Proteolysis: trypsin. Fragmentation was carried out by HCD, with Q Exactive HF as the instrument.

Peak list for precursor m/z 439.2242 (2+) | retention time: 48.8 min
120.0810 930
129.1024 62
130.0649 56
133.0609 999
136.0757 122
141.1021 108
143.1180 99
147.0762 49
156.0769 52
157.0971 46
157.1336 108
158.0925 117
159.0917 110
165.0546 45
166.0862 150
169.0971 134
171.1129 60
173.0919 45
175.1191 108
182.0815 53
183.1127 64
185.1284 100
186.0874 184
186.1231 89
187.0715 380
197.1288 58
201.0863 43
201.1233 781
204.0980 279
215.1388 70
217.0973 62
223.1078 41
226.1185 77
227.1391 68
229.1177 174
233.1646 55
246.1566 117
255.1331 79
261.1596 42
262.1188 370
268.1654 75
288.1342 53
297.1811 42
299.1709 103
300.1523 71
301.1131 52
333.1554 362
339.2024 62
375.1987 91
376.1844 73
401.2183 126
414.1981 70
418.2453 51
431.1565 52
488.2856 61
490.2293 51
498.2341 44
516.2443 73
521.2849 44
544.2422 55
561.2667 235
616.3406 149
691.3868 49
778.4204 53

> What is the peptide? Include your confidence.
DLFNAIAN
Assignment confidence: confident

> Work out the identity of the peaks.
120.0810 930 Imm-F
129.1024 62 none
130.0649 56 none
133.0609 999 y1
136.0757 122 none
141.1021 108 none
143.1180 99 none
147.0762 49 none
156.0769 52 none
157.0971 46 none
157.1336 108 int(AI-CO)
158.0925 117 none
159.0917 110 none
165.0546 45 none
166.0862 150 none
169.0971 134 none
171.1129 60 none
173.0919 45 none
175.1191 108 none
182.0815 53 none
183.1127 64 none
185.1284 100 int(AI)
186.0874 184 y2-H2O
186.1231 89 none
187.0715 380 y2-NH3
197.1288 58 none
201.0863 43 none
201.1233 781 a2
204.0980 279 y2
215.1388 70 none
217.0973 62 none
223.1078 41 none
226.1185 77 none
227.1391 68 none
229.1177 174 b2
233.1646 55 int(LF-CO)
246.1566 117 none
255.1331 79 none
261.1596 42 int(LF)
262.1188 370 int(FN)
268.1654 75 none
288.1342 53 none
297.1811 42 none
299.1709 103 y3-H2O
300.1523 71 y3-NH3
301.1131 52 none
333.1554 362 int(FNA)
339.2024 62 none
375.1987 91 none
376.1844 73 b3
401.2183 126 none
414.1981 70 none
418.2453 51 none
431.1565 52 none
488.2856 61 none
490.2293 51 b4
498.2341 44 none
516.2443 73 none
521.2849 44 none
544.2422 55 b5-NH3
561.2667 235 b5
616.3406 149 none
691.3868 49 none
778.4204 53 none

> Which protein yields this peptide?
Catalase (Cat, P24270), residues 264 to 271.

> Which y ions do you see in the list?
y1 and y2.

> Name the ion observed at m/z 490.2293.
Peak at m/z 490.2293, assigned b4: the first 4 residues (DLFN), charge 1+.

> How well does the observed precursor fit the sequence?
Compared with the calculated m/z (439.2243), the error amounts to -0.3 ppm.